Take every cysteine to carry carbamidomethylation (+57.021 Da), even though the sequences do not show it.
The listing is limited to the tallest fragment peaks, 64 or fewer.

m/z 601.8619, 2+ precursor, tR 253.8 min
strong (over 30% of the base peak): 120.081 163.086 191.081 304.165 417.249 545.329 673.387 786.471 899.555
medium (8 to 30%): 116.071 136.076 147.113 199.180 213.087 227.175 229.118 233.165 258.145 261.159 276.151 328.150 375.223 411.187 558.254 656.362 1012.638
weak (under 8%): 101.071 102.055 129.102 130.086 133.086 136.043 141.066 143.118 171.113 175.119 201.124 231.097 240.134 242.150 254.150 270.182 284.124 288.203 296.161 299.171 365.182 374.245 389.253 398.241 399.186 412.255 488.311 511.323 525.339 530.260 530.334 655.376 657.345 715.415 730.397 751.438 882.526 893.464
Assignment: [Carbamyl]-FLLLQGLVEK
Probability: 99%
Modified residues: carbamylation on the N-terminus
Theoretical neutral mass: 1201.7071 Da
Error: +1.8 ppm
Share of listed intensity explained: 78%
Protein: U3 small nucleolar RNA-associated protein 15 homolog (UTP15, Q8TED0)
Position in protein: 463-472
Residues the ladder does not order: V8-E9
Annotated peaks: 101.071: immonium Q, 102.055: immonium E, 120.081: immonium F, 129.102: y1-H2O, 130.086: y1-NH3, 143.118: int(GL-CO), 147.113: y1, 163.086: a1, 171.113: int(GL), 191.081: b1, 199.180: int(LL-CO), 201.124: int(VE-CO), 227.175: int(LL), 229.118: int(VE), 242.150: int(LQ), 258.145: y2-H2O, 270.182: int(GLV), 299.171: int(LQG), 304.165: b2, 375.223: y3, 389.253: a3, 398.241: int(QGLV), 412.255: int(LLQG), 417.249: b3, 488.311: y4, 530.334: b4, 545.329: y5, 655.376: y6-H2O, 656.362: y6-NH3, 673.387: y6, 715.415: b6, 786.471: y7, 882.526: y8-NH3, 899.555: y8, 1012.638: y9

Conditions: organism=Homo sapiens. Experimental condition: material: cell line; strain: 59M. Proteins were subjected to digestion with trypsin. Ion dissociation was performed by HCD.